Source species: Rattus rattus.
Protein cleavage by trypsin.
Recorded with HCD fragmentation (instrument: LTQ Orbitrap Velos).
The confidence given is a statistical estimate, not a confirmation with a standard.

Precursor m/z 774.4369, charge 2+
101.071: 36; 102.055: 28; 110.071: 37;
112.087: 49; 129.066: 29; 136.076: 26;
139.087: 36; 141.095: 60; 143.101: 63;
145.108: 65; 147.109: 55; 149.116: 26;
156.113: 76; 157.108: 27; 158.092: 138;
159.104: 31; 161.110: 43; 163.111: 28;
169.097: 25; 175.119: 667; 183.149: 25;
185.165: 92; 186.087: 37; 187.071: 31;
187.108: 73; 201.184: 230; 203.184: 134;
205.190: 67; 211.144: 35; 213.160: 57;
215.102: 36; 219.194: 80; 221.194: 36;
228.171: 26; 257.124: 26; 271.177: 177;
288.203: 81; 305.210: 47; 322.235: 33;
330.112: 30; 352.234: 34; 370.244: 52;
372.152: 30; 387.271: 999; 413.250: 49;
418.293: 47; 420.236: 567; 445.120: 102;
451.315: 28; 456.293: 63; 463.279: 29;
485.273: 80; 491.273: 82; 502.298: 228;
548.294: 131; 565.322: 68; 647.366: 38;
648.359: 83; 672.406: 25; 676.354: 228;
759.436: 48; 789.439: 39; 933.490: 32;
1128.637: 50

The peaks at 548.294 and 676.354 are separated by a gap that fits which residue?
The match is glutamine (Q): gap 128.060, residue mass 128.059.

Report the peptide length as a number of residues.
12 amino acid residues.

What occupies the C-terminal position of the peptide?
R, arginine.

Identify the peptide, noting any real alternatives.
- (itraq8)-DAGQISGLN(deam)VLR: almost certain

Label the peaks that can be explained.
Q immonium (101.071) | R-NH3 immonium (112.087) | internal AG (129.066) | y1-H2O (157.108) | y1-NH3 (158.092) | y1 (175.119) | internal VL-CO (185.165) | internal GQ (186.087) | internal N(deam)V-CO (187.108) | internal VL (213.160) | internal N(deam)V (215.102) | internal AGQ (257.124) | y2-NH3 (271.177) | y2 (288.203) | cleaved tag (305.210) | y3-NH3 (370.244) | y3 (387.271) | b1 (420.236) | a2 (463.279) | y4-NH3 (485.273) | b2 (491.273) | y4 (502.298) | b3 (548.294) | a4 (648.359) | y6 (672.406) | b4 (676.354) | y7 (759.436) | b5 (789.439) | b7 (933.490) | y11 (1128.637)

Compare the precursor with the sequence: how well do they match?
Compared with the calculated m/z (774.4384), the error amounts to -1.9 ppm.

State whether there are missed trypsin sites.
Zero missed sites.